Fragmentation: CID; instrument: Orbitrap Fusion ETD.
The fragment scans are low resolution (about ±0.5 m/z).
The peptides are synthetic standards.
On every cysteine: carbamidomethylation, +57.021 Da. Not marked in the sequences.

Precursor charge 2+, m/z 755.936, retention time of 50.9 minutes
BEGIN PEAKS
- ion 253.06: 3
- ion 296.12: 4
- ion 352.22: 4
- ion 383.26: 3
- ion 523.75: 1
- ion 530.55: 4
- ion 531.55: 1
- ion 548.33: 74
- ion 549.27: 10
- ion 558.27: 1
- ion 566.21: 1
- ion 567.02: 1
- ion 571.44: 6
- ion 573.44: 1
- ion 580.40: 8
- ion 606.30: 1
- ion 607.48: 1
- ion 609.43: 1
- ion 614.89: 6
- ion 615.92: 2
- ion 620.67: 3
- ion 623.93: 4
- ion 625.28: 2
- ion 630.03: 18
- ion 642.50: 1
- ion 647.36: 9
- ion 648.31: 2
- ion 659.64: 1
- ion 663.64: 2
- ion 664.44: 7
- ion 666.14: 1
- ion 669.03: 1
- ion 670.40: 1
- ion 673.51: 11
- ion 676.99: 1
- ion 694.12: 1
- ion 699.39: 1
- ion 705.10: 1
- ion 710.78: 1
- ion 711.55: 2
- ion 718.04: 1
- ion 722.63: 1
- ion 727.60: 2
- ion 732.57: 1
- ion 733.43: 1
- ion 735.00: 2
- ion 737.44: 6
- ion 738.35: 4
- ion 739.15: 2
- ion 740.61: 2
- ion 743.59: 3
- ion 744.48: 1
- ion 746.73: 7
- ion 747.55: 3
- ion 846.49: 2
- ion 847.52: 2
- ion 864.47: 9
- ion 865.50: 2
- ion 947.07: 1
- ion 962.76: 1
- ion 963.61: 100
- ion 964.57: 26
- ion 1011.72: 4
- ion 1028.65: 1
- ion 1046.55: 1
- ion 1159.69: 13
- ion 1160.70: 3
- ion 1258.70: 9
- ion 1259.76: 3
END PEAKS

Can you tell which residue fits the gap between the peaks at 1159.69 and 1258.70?
Subtraction gives 99.01, which matches the residue mass of valine (V) (99.07).

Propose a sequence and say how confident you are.
IALTHGASLVPVVSF
P(correct): 0.99
Competing matches: none in contention

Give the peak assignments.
{"253.06": "y(2)", "352.22": "y(3)", "548.33": "y(5)", "647.36": "y(6)", "664.44": "b(7)", "864.47": "b(9)", "963.61": "b(10)", "1159.69": "b(12)", "580.40": "b(12)++", "1258.70": "b(13)", "630.03": "b(13)++", "673.51": "b(14)++", "846.49": "b(9)-H2O", "549.27": "y(5) 13C", "648.31": "y(6) 13C", "865.50": "b(9) 13C", "964.57": "b(10) 13C", "1160.70": "b(12) 13C", "1259.76": "b(13) 13C"}